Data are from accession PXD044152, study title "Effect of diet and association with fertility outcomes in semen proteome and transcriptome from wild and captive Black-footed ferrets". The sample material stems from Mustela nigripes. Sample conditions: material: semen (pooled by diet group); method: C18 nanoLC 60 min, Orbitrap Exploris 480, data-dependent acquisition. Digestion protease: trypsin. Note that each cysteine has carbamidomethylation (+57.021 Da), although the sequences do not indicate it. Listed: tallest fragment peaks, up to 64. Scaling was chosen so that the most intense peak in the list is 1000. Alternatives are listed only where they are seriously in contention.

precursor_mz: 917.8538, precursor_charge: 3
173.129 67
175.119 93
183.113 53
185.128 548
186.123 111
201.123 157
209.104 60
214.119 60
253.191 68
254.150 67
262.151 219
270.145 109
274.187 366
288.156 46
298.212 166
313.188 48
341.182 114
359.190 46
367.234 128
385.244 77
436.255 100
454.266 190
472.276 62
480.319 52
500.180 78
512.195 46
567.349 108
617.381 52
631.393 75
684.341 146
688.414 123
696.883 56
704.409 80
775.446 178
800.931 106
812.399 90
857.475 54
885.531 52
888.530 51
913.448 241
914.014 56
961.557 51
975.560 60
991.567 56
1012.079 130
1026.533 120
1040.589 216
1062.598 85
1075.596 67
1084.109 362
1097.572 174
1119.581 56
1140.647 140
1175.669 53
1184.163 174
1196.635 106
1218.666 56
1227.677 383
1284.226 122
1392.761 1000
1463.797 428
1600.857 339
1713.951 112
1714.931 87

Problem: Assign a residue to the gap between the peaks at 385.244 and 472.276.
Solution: Delta = 87.032; match: serine (S) (residue mass 87.032).

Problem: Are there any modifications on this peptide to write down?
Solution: Modifications to report: none.

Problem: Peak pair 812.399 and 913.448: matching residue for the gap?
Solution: The residue matching the gap of 101.049 is threonine (T), residue mass 101.048.

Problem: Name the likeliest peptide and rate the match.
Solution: ALLSSLSGPVLLHAPVVAITQGTHDVR - very strong

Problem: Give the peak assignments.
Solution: internal-LS-CO = 173.129, y1 = 175.119, internal-LS-H2O = 183.113, b2 = 185.128, internal-LS = 201.123, internal-HA = 209.104, internal-GPV = 254.150, internal-LSS-H2O = 270.145, y2 = 274.187, internal-LSS = 288.156, b3 = 298.212, internal-SGPV = 341.182, b4-H2O = 367.234, b4 = 385.244, b5-H2O = 454.266, b5 = 472.276, internal-PVVAI = 480.319, b6-H2O = 567.349, internal-PVLLHA = 631.393, y6 = 684.341, y13 2+ = 696.883, y15 2+ = 800.931, y7 = 812.399, y16 2+ = 857.475, y8 = 913.448, y17 2+ = 914.014, y19 2+ = 1012.079, y9 = 1026.533, y20 2+ = 1040.589, y21-NH3 2+ = 1075.596, y21 2+ = 1084.109, y10 = 1097.572, y22 2+ = 1140.647, y23 2+ = 1184.163, y11 = 1196.635, y24-H2O 2+ = 1218.666, y24 2+ = 1227.677, y25 2+ = 1284.226, y13 = 1392.761, y14 = 1463.797, y15 = 1600.857, y16 = 1713.951

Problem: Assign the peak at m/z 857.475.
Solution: The signal at m/z 857.475 is annotated y16 2+: the last 16 residues (LHAPVVAITQGTHDVR), charge 2+.

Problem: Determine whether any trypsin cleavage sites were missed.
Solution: None present.

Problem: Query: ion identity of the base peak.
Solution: The identity of the m/z 1392.761 peak is y13: the last 13 residues (PVVAITQGTHDVR), charge 1+.

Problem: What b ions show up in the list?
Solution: b2, b3, b4 and b5.